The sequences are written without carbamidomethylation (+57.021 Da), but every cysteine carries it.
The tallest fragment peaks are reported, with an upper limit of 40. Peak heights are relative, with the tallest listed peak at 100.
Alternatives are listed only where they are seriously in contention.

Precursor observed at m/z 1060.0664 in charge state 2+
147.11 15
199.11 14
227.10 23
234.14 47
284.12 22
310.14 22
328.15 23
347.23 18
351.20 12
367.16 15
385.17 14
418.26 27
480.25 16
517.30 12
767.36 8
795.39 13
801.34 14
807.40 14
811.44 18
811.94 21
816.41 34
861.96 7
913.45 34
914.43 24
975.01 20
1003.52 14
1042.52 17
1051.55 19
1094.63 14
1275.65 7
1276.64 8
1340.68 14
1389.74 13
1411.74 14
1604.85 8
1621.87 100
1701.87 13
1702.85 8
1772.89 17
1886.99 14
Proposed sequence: LGPETPLAMDRFPYLALSK [high, 99%]
Modifications: none
Calculated mass: 2118.1183 Da
Precursor mass error: -0.0 ppm
Bond coverage: 11 of 18
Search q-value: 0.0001
Residues whose order the peaks leave open: P3-E4, P6-L7, M9-D10, R11-L15
Ion assignments:
- 147.11: y1
- 199.11: internal TP
- 227.10: internal PE
- 234.14: y2
- 284.12: internal GPE
- 310.14: internal PET-H2O
- 328.15: internal PET
- 347.23: y3
- 385.17: internal GPET
- 418.26: y4
- 480.25: b5-H2O
- 811.44: y14++
- 811.94: y14++ iso1
- 861.96: y15++
- 975.01: y17++
- 1003.52: y18++
- 1051.55: prec-NH3++
- 1094.63: y9
- 1340.68: y11
- 1411.74: y12
- 1604.85: y14-NH3
- 1621.87: y14
- 1701.87: b15
- 1772.89: b16

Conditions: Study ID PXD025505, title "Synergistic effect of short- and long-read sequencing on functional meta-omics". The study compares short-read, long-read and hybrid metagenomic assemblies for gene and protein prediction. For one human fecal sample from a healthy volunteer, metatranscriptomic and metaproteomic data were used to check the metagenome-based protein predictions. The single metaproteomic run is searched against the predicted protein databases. Conditions of this sample: organism: human gut metagenome; material: feces; clinical group: healthy; extract: protein fraction from sequential DNA/RNA/protein extraction, in-gel tryptic digest. Proteolysis was carried out with trypsin. The experiment used Q Exactive HF as its mass spectrometer.